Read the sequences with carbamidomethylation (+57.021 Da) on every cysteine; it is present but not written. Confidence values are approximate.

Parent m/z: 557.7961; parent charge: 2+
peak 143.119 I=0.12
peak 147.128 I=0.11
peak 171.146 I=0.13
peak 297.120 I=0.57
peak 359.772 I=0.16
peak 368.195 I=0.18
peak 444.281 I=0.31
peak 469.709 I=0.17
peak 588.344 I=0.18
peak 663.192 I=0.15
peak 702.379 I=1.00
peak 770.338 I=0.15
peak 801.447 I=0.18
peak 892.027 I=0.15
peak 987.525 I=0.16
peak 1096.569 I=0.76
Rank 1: QNAVNGSPSLK - 0.90
Molecular formula: C46H79N15O17
Calculated mass: 1113.5778 Da
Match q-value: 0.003
Protein: 25S rRNA (Cytosine-C(5))-methyltransferase nop2 (LOC113505801, A0A7E5WUC3)
Taxon: Trichoplusia ni
Neutral mass: 1113.578 Da
Identified fragments: [(297.120, "b3-NH3"), (444.281, "y4"), (588.344, "y6"), (702.379, "y7"), (801.447, "y8")]

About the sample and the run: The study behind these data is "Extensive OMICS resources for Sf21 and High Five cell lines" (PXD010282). Species in the dataset: Spodoptera frugiperda and Trichoplusia ni. The sample: strain: High Five; material: cells; extract: tryptic peptides, high pH reversed-phase prefractionated; method: MaxQuant Andromeda peak list, HCD FTMS. Digested with trypsin. Processing: isotope clusters collapsed and converted to charge 1; other peaks left as measured.